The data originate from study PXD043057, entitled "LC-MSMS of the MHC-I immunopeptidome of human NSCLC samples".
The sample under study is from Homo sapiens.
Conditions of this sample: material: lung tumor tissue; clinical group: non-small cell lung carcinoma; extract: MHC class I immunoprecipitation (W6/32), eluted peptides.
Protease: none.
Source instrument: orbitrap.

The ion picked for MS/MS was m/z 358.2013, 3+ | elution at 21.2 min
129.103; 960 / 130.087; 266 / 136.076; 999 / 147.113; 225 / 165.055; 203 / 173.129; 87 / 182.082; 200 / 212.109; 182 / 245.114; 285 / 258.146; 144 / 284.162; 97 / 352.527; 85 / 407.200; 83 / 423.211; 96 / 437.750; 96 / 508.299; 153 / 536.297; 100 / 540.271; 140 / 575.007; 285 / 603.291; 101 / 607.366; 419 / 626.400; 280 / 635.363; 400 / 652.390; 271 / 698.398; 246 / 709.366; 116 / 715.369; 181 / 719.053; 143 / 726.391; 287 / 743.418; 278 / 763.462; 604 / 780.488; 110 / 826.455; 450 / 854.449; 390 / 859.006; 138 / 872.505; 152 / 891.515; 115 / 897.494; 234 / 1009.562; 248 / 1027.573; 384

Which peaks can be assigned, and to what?
* 136.08 = immonium Y
* 182.08 = y1
* 212.11 = b3++
* 352.53 = prec-NH3+++
* 423.21 = b3
* 437.75 = b7-NH3++
* 508.30 = a4
* 536.30 = b4
* 607.37 = a5
* 635.36 = b5
* 763.46 = b6
* 891.52 = b7

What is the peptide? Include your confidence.
HERIVKQY
Assignment confidence: 0.99
Other possibilities: -

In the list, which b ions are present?
b3, b4, b5, b6 and b7.

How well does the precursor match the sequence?
From the calculated m/z, 358.2015, an error of -0.4 ppm follows.

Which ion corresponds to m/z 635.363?
m/z 635.363, ion b5, the first 5 residues (HERIV), charge 1+.

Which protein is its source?
Coiled-coil and C2 domain-containing protein 1A (CC2D1A, Q6P1N0), residues 378 to 385.